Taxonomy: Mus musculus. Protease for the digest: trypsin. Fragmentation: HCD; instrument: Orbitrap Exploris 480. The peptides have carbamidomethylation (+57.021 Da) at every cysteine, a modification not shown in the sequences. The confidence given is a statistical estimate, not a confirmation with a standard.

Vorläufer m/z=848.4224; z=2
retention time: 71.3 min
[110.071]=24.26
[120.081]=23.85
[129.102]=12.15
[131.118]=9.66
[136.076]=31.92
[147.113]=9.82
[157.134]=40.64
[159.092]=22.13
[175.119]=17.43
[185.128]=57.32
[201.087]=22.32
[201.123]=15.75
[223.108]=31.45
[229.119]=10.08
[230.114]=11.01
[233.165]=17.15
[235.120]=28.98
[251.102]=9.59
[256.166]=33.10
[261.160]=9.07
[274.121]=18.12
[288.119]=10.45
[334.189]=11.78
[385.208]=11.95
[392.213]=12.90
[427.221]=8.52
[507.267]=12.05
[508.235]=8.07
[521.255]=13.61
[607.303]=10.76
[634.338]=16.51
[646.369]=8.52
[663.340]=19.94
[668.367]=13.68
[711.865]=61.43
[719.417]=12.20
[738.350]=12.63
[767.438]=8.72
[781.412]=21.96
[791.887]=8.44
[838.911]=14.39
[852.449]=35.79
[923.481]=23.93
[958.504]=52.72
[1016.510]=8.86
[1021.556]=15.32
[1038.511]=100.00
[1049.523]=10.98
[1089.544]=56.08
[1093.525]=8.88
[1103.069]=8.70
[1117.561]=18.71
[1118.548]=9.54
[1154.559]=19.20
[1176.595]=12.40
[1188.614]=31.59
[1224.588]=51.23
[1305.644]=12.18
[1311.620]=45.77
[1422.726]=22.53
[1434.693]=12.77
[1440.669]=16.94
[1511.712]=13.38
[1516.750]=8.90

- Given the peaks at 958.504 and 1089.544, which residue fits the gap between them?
  The distance between the peaks is 131.040, which fits the residue mass of methionine (M), 131.040.

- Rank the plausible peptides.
  1. LCPHVMPMLEEALR: secure, 99%

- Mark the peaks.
  * 110.071 = immonium H
* 175.119 = y1
* 274.121 = b2
* 334.189 = internal PHV
* 508.235 = b4
* 607.303 = b5
* 663.340 = y11(2+)
* 711.865 = y12(2+)
* 738.350 = b6
* 791.887 = y13(2+)
* 958.504 = y8
* 1089.544 = y9
* 1188.614 = y10
* 1422.726 = y12

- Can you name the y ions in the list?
  y1, y8, y9, y10, y11, y12 and y13.

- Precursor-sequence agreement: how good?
  The theoretical m/z is 848.4226, which gives an error of -0.2 ppm.